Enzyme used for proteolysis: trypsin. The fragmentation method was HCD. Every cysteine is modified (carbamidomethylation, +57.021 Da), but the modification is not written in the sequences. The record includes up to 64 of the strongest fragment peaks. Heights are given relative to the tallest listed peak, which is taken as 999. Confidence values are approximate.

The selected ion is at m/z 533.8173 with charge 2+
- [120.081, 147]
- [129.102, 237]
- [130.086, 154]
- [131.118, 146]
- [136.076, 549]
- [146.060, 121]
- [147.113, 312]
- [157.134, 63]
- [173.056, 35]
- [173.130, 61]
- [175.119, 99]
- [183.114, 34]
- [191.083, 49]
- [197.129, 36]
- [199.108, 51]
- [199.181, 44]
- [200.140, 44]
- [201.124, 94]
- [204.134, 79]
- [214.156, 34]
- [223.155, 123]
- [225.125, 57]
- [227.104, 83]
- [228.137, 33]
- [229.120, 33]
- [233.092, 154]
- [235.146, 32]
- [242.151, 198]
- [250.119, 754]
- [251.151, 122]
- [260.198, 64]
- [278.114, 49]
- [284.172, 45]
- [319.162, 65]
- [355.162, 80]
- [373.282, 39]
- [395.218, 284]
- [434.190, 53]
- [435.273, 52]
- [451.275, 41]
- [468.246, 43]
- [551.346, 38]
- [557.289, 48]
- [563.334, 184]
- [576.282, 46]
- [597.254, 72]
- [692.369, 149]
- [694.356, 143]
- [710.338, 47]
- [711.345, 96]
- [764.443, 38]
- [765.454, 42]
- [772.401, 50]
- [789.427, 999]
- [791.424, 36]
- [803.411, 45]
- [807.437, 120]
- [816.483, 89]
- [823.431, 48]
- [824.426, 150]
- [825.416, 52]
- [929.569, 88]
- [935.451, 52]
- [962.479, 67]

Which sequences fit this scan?
HLNSLELIK, 0.99

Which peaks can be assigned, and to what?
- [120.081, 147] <unassigned>
- [129.102, 237] <y1-H2O>
- [130.086, 154] <y1-NH3>
- [131.118, 146] <unassigned>
- [136.076, 549] <unassigned>
- [146.060, 121] <unassigned>
- [147.113, 312] <y1>
- [157.134, 63] <unassigned>
- [173.056, 35] <unassigned>
- [173.130, 61] <unassigned>
- [175.119, 99] <unassigned>
- [183.114, 34] <unassigned>
- [191.083, 49] <unassigned>
- [197.129, 36] <unassigned>
- [199.108, 51] <unassigned>
- [199.181, 44] <unassigned>
- [200.140, 44] <unassigned>
- [201.124, 94] <unassigned>
- [204.134, 79] <unassigned>
- [214.156, 34] <unassigned>
- [223.155, 123] <a2>
- [225.125, 57] <unassigned>
- [227.104, 83] <unassigned>
- [228.137, 33] <unassigned>
- [229.120, 33] <unassigned>
- [233.092, 154] <unassigned>
- [235.146, 32] <unassigned>
- [242.151, 198] <unassigned>
- [250.119, 754] <unassigned>
- [251.151, 122] <b2>
- [260.198, 64] <y2>
- [278.114, 49] <unassigned>
- [284.172, 45] <unassigned>
- [319.162, 65] <unassigned>
- [355.162, 80] <unassigned>
- [373.282, 39] <y3>
- [395.218, 284] <b7-H2O^2>
- [434.190, 53] <unassigned>
- [435.273, 52] <unassigned>
- [451.275, 41] <unassigned>
- [468.246, 43] <unassigned>
- [551.346, 38] <unassigned>
- [557.289, 48] <unassigned>
- [563.334, 184] <unassigned>
- [576.282, 46] <unassigned>
- [597.254, 72] <unassigned>
- [692.369, 149] <unassigned>
- [694.356, 143] <b6>
- [710.338, 47] <unassigned>
- [711.345, 96] <unassigned>
- [764.443, 38] <unassigned>
- [765.454, 42] <unassigned>
- [772.401, 50] <unassigned>
- [789.427, 999] <b7-H2O>
- [791.424, 36] <unassigned>
- [803.411, 45] <unassigned>
- [807.437, 120] <b7>
- [816.483, 89] <y7>
- [823.431, 48] <unassigned>
- [824.426, 150] <unassigned>
- [825.416, 52] <unassigned>
- [929.569, 88] <y8>
- [935.451, 52] <unassigned>
- [962.479, 67] <unassigned>

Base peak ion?
Ion b7-H2O is the peak at m/z 789.427: the first 7 residues (HLNSLEL), charge 1+ after loss of water.

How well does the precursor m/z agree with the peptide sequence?
Error +1.7 ppm vs. calculated m/z 533.8164.